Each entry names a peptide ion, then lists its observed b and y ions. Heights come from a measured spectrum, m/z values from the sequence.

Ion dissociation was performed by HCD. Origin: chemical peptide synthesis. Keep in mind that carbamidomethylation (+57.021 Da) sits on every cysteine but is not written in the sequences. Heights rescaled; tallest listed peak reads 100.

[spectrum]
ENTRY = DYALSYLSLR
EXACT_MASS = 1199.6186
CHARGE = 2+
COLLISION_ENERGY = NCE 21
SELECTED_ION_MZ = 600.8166
Ion m/z | Int. | assignment
----- | ----- | -----
922.536 | 51 | y8
913.430 | 2 | b8
851.499 | 50 | y7
826.398 | 4 | b7
738.414 | 100 | y6
713.314 | 3 | b6
651.382 | 29 | y5
550.251 | 10 | b5
543.303 | 2 | y9 2+
488.319 | 17 | y4
463.219 | 22 | b4
461.771 | 5 | y8 2+
426.253 | 3 | y7 2+
375.235 | 16 | y3
350.135 | 79 | b3
288.203 | 5 | y2
279.098 | 48 | b2
175.119 | 4 | y1

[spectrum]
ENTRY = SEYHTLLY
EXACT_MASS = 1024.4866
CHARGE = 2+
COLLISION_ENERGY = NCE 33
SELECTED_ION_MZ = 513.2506
Ion m/z | Int. | assignment
----- | ----- | -----
844.420 | 9 | b7
809.419 | 2 | y6
731.336 | 32 | b6
618.252 | 36 | b5
517.204 | 14 | b4
366.172 | 1 | b6 2+
309.630 | 3 | b5 2+
295.165 | 15 | y2
217.082 | 8 | b2
182.081 | 100 | y1

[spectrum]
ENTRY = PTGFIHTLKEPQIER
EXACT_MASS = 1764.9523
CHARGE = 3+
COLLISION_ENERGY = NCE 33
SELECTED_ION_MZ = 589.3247
Ion m/z | Int. | assignment
----- | ----- | -----
1250.685 | 11 | y10
1124.610 | 3 | b10
1113.626 | 30 | y9
1012.579 | 25 | y8
899.495 | 41 | y7
867.472 | 3 | b8
834.957 | 70 | y14 2+
784.433 | 46 | y13 2+
771.400 | 40 | y6
755.922 | 5 | y12 2+
754.388 | 8 | b7
682.388 | 13 | y11 2+
675.364 | 5 | b12 2+
653.341 | 10 | b6
642.357 | 100 | y5
625.846 | 32 | y10 2+
611.335 | 2 | b11 2+
562.809 | 10 | b10 2+
557.317 | 13 | y9 2+
545.304 | 11 | y4
516.282 | 6 | b5
506.793 | 3 | y8 2+
450.251 | 6 | y7 2+
434.240 | 3 | b8 2+
417.246 | 13 | y3
403.198 | 11 | b4
377.698 | 11 | b7 2+
327.174 | 10 | b6 2+
321.682 | 19 | y5 2+
304.162 | 6 | y2
273.156 | 3 | y4 2+
256.129 | 8 | b3
199.108 | 21 | b2
175.119 | 33 | y1

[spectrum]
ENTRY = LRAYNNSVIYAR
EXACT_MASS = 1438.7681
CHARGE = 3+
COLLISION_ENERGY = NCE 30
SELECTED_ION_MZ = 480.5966
Ion m/z | Int. | assignment
----- | ----- | -----
918.479 | 6 | b8
819.411 | 16 | b7
732.379 | 18 | b6
708.404 | 7 | y6
633.336 | 19 | b11 2+
621.372 | 25 | y5
618.336 | 10 | b5
522.303 | 100 | y4
516.285 | 2 | b9 2+
504.293 | 2 | b4
410.209 | 15 | b7 2+
409.219 | 46 | y3
366.693 | 5 | b6 2+
341.230 | 3 | b3
261.655 | 4 | y4 2+
246.156 | 8 | y2
175.119 | 15 | y1

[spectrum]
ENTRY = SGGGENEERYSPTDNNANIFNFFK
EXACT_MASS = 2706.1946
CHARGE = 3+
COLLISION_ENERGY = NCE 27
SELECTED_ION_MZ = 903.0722
Ion m/z | Int. | assignment
----- | ----- | -----
1541.738 | 17 | y13
1444.686 | 8 | y12
1364.571 | 8 | b13
1343.638 | 15 | y11
1282.078 | 8 | y22 2+
1253.567 | 8 | y21 2+
1228.611 | 23 | y10
1225.056 | 9 | y20 2+
1166.471 | 100 | b11
1160.535 | 34 | y19 2+
1114.568 | 25 | y9
1103.514 | 18 | y18 2+
1079.439 | 29 | b10
1038.992 | 17 | y17 2+
1003.428 | 16 | b19 2+
1000.525 | 61 | y8
974.471 | 12 | y16 2+
946.886 | 7 | b18 2+
929.488 | 89 | y7
916.375 | 20 | b9
889.864 | 31 | b17 2+
854.346 | 21 | b16 2+
815.445 | 39 | y6
814.889 | 10 | y14 2+
797.324 | 15 | b15 2+
771.373 | 69 | y13 2+
760.274 | 5 | b8
740.303 | 9 | b14 2+
702.361 | 77 | y5
682.789 | 7 | b13 2+
632.265 | 10 | b12 2+
631.232 | 8 | b7
583.739 | 17 | b11 2+
555.293 | 33 | y4
540.223 | 11 | b10 2+
502.189 | 5 | b6
458.691 | 4 | b9 2+
441.250 | 21 | y3
388.146 | 17 | b5
294.181 | 27 | y2
259.104 | 14 | b4
202.082 | 12 | b3
147.113 | 18 | y1
145.061 | 14 | b2

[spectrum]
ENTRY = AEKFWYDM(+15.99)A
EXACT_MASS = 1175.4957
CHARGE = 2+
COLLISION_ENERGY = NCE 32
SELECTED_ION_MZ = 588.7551
Ion m/z | Int. | assignment
----- | ----- | -----
1105.466 | 7 | y8
1087.455 | 5 | b8
976.423 | 41 | y7
940.420 | 76 | b7
848.328 | 3 | y6
825.393 | 33 | b6
701.260 | 14 | y5
662.330 | 57 | b5
544.231 | 7 | b8 2+
515.181 | 33 | y4
476.250 | 100 | b4
470.714 | 22 | b7 2+
352.117 | 62 | y3
331.668 | 2 | b5 2+
329.182 | 33 | b3
237.090 | 98 | y2
201.087 | 69 | b2

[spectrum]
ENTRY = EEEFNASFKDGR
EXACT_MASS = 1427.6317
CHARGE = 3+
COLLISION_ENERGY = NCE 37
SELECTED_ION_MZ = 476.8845
Ion m/z | Int. | assignment
----- | ----- | -----
1041.511 | 2 | y9
894.443 | 24 | y8
780.400 | 38 | y7
709.363 | 63 | y6
622.331 | 40 | y5
585.781 | 2 | y10 2+
521.259 | 9 | y9 2+
475.262 | 40 | y4
447.725 | 18 | y8 2+
390.704 | 22 | y7 2+
355.185 | 25 | y6 2+
347.167 | 45 | y3
311.669 | 10 | y5 2+
238.135 | 5 | y4 2+
232.140 | 100 | y2
175.119 | 7 | y1

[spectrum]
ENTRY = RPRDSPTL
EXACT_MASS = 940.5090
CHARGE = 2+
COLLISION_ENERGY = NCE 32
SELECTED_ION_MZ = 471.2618
Ion m/z | Int. | assignment
----- | ----- | -----
785.415 | 36 | y7
688.362 | 4 | y6
525.289 | 32 | b4
417.234 | 40 | y4
410.262 | 5 | b3
405.714 | 22 | b7 2+
355.191 | 3 | b6 2+
330.202 | 15 | y3
306.664 | 18 | b5 2+
263.148 | 100 | b4 2+
254.161 | 7 | b2
233.150 | 10 | y2
132.102 | 17 | y1

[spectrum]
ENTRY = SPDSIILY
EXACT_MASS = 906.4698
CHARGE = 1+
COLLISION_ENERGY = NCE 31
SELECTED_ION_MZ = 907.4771
Ion m/z | Int. | assignment
----- | ----- | -----
726.403 | 10 | b7
613.319 | 58 | b6
500.235 | 100 | b5
387.151 | 93 | b4
300.119 | 63 | b3
295.165 | 6 | y2
185.092 | 19 | b2

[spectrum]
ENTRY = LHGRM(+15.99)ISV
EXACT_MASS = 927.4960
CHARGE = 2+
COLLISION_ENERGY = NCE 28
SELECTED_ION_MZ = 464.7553
Ion m/z | Int. | assignment
----- | ----- | -----
815.419 | 7 | y7
811.424 | 3 | b7
724.392 | 7 | b6
678.360 | 68 | y6
621.339 | 3 | y5
611.308 | 3 | b5
464.273 | 12 | b4
408.213 | 100 | y7 2+
406.216 | 26 | b7 2+
362.700 | 12 | b6 2+
308.172 | 3 | b3
306.158 | 7 | b5 2+
251.150 | 49 | b2
205.118 | 9 | y2
118.086 | 7 | y1

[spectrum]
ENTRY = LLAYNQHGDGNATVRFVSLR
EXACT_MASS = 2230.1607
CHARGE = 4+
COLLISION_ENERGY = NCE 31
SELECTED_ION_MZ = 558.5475
Ion m/z | Int. | assignment
----- | ----- | -----
967.485 | 1 | y17 2+
885.953 | 6 | y16 2+
828.932 | 5 | y15 2+
764.903 | 27 | y14 2+
706.699 | 27 | y19 3+
696.373 | 30 | y13 2+
669.005 | 100 | y18 3+
667.862 | 5 | y12 2+
645.326 | 24 | y17 3+
610.349 | 14 | y11 2+
590.971 | 16 | y16 3+
552.957 | 5 | y15 3+
510.271 | 7 | y14 3+
298.213 | 2 | b3
227.175 | 17 | b2
175.119 | 6 | y1

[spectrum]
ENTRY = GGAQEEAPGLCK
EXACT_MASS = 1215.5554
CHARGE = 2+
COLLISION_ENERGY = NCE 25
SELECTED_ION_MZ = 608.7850
Ion m/z | Int. | assignment
----- | ----- | -----
1070.457 | 5 | b11
1031.483 | 6 | y9
910.427 | 8 | b10
903.424 | 64 | y8
774.381 | 50 | y7
740.321 | 1 | b8
645.339 | 48 | y6
643.268 | 22 | b7
580.274 | 1 | y11 2+
574.302 | 100 | y5
572.231 | 10 | b6
551.763 | 7 | y10 2+
516.245 | 18 | y9 2+
477.249 | 6 | y4
443.188 | 14 | b5
420.228 | 2 | y3
314.146 | 22 | b4
307.143 | 25 | y2
186.087 | 17 | b3
147.113 | 6 | y1

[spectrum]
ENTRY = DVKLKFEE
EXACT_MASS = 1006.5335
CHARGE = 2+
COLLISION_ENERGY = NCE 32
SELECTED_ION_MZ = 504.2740
Ion m/z | Int. | assignment
----- | ----- | -----
892.514 | 1 | y7
860.488 | 7 | b7
793.445 | 100 | y6
731.445 | 7 | b6
665.350 | 83 | y5
584.377 | 5 | b5
552.266 | 44 | y4
456.282 | 24 | b4
446.761 | 49 | y7 2+
430.747 | 11 | b7 2+
424.171 | 17 | y3
397.226 | 65 | y6 2+
366.226 | 3 | b6 2+
343.198 | 7 | b3
215.103 | 20 | b2
148.060 | 38 | y1

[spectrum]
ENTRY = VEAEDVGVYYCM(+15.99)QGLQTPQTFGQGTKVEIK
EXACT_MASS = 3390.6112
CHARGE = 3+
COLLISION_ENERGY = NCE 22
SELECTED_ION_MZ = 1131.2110
Ion m/z | Int. | assignment
----- | ----- | -----
1959.846 | 2 | b17
1858.799 | 1 | b16
1730.740 | 1 | b15
1582.257 | 15 | y28 2+
1566.718 | 2 | b28 2+
1560.635 | 1 | b13
1546.739 | 11 | y27 2+
1533.827 | 2 | y14
1482.218 | 20 | y26 2+
1432.779 | 5 | y13
1424.704 | 18 | y25 2+
1375.170 | 100 | y24 2+
1346.659 | 17 | y23 2+
1297.125 | 82 | y22 2+
1215.593 | 32 | y21 2+
1134.062 | 17 | y20 2+
1125.510 | 18 | b10
1106.620 | 1 | y10
1054.046 | 5 | y19 2+
980.529 | 2 | y18 2+
962.447 | 8 | b9
959.552 | 6 | y9
916.499 | 8 | y17 2+
887.989 | 4 | y16 2+
831.446 | 6 | y15 2+
799.383 | 19 | b8
774.472 | 3 | y7
767.417 | 15 | y14 2+
716.893 | 32 | y13 2+
700.315 | 13 | b7
643.293 | 22 | b6
616.403 | 1 | y5
604.338 | 4 | y11 2+
553.814 | 2 | y10 2+
544.225 | 20 | b5
488.308 | 2 | y4
480.280 | 3 | y9 2+
429.198 | 6 | b4
389.239 | 3 | y3
300.155 | 10 | b3
260.197 | 2 | y2
229.118 | 18 | b2
147.113 | 1 | y1